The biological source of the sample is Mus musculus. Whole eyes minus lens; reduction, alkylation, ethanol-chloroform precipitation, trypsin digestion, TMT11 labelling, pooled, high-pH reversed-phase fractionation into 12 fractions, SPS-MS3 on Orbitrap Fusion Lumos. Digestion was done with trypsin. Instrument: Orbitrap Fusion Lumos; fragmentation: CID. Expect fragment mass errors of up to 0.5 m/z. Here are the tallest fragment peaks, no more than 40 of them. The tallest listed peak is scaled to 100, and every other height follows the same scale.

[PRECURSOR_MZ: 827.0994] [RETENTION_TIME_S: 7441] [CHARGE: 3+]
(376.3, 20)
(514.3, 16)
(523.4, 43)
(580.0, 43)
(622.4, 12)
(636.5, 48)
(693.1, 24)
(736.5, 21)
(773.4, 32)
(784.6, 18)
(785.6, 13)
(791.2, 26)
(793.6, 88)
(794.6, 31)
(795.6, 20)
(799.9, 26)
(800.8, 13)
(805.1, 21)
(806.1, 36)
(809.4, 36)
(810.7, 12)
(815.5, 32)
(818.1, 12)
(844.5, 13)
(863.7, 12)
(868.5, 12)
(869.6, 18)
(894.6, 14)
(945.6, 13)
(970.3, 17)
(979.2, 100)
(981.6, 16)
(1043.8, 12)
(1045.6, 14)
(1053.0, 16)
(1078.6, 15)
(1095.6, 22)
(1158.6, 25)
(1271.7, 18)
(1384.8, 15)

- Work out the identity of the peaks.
  376.3 y1 +K[TMT6plex], 523.4 y2 +M[Oxidation], 622.4 y3 +V, 736.5 y4 +N, 894.6 y6 +TG, 981.6 y7 +S, 1095.6 y8 +N, 844.5 b6, 1045.6 b9 +GSG, 1158.6 b10 +L, 580.0 b10++, 1271.7 b11 +L, 636.5 b11++, 1384.8 b12 +L, 693.1 b12++, 979.2 b18++, 1053.0 b19++ +M[Oxidation], 1078.6 y8-NH3, 784.6 b14-H2O++, 863.7 b16-H2O++, 1043.8 b19-H2O++, 793.6 y5 or b14++

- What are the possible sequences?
  1. [TMT6plex]-GNENAEGSGLLLNSTGNVM[Oxidation]K[TMT6plex] (confidence 99%)

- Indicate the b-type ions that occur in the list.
  b6, b9, b10, b11, b12, b18 and b19.

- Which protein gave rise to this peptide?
  Zinc finger FYVE domain-containing protein (Zfyve9, A2A8R0), residues 497 to 516.